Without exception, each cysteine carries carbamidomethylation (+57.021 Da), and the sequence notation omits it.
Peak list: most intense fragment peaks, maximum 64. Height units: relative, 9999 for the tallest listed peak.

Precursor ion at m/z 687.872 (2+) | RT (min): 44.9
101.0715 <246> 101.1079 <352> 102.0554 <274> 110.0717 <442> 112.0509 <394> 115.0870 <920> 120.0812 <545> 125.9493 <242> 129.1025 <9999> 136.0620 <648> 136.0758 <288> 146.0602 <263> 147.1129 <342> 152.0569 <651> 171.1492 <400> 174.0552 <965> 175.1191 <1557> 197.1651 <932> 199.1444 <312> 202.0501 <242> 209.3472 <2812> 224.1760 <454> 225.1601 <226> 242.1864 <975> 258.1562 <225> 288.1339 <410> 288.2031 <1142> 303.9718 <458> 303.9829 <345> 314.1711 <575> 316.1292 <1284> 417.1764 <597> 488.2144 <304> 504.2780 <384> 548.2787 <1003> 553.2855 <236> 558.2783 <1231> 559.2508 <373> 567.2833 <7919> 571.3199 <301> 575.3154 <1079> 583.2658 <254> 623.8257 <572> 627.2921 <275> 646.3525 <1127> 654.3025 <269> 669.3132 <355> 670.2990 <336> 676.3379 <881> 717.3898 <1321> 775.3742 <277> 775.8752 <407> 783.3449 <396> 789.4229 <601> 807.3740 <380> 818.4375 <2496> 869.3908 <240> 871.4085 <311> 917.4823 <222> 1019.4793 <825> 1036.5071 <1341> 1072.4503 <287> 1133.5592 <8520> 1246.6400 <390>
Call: KIPW(diox)TAAASELR - fairly confident, 90%
Bond coverage: 10 of 11
Observed mass: 1373.729 Da
Residues whose order the peaks leave open: S9-E10
Assigned peaks:
101.1079 → a1
102.0554 → immonium E
175.1191 → y1
224.1760 → b2-H2O
225.1601 → b2-NH3
242.1864 → b2
288.1339 → internal PW(diox)-CO
288.2031 → y2
316.1292 → internal PW(diox)
417.1764 → internal PW(diox)T
488.2144 → internal PW(diox)TA
504.2780 → y4
559.2508 → internal PW(diox)TAA
567.2833 → y10++
575.3154 → y5
623.8257 → y11++
646.3525 → y6
717.3898 → y7
818.4375 → y8
1019.4793 → y9-NH3
1036.5071 → y9
1133.5592 → y10
1246.6400 → y11

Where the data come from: The sample was obtained from Mus musculus. Recorded for this sample: material: brain hemisphere dissociated cells; genotype: wild type (R6/2 littermate); treatment: UV cross-linked (254 nm); extract: oligo(dT) pull-down of RNA-bound peptides; method: Q Exactive HF, C18 nanoLC, DDA. Proteins were cut into peptides with trypsin. Spectra were acquired by HCD fragmentation.